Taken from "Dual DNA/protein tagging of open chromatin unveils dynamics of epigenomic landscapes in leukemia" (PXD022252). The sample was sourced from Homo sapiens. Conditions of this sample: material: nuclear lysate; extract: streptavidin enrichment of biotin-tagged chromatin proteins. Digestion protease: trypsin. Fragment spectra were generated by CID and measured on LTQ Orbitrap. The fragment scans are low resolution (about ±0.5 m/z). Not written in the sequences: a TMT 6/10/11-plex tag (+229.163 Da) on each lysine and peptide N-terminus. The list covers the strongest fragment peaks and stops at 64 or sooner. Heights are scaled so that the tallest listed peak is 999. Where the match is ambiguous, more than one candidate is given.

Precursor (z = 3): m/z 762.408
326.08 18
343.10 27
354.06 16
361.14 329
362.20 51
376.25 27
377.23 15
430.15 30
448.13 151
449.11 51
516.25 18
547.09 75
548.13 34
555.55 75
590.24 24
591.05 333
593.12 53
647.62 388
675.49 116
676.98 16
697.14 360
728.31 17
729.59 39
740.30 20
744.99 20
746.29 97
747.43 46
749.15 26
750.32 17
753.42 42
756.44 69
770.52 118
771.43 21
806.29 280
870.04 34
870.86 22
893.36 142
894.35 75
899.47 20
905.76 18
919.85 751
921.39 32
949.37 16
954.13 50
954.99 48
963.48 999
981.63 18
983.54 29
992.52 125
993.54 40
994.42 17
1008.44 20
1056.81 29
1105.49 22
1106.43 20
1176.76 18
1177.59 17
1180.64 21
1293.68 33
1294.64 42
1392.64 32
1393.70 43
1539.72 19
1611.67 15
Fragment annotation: y3 +GER = 361.14, y4 +S = 448.13, y5 +V = 547.09, y6 +Q = 675.49, y7 +A = 746.29, y8 +F = 893.36, y9 +V = 992.52, y10 +I = 1105.49, b3 +SLY = 593.12, b8 = 1180.64, b8^2 = 591.05, b9 +I = 1293.68, b9^2 = 647.62, b10 +V = 1392.64, b10^2 = 697.14, b11 +F = 1539.72, b11^2 = 770.52, b12^2 +A = 806.29, b13^2 +Q = 870.04, b14^2 +V = 919.85, y3-H2O = 343.10, b15-H2O^2 = 954.13, b15^2 or b6-H2O = 963.48, y3 iso1 = 362.20, y4 iso1 = 449.11, y5 iso1 = 548.13, y7 iso1 = 747.43, y8 iso1 = 894.35, y9 iso1 = 993.54, y10 iso1 = 1106.43
Interpretation: SLYYPQQAIVFAQVSGER 0.99
Formula: C102[13C]4H162N25[15N]O30
Calculated mass: 2284.2055 Da
Bonds covered: 9 of 17
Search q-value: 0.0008
Protein match: MICOS complex subunit MIC26 (APOO, Q9BUR5)
Protein's organism: Homo sapiens
Precursor neutral mass: 2284.202 Da
Peptide ends: one end was not made by the enzyme
Order taken from the database: S1-Y3, Y4-A8, G16-R18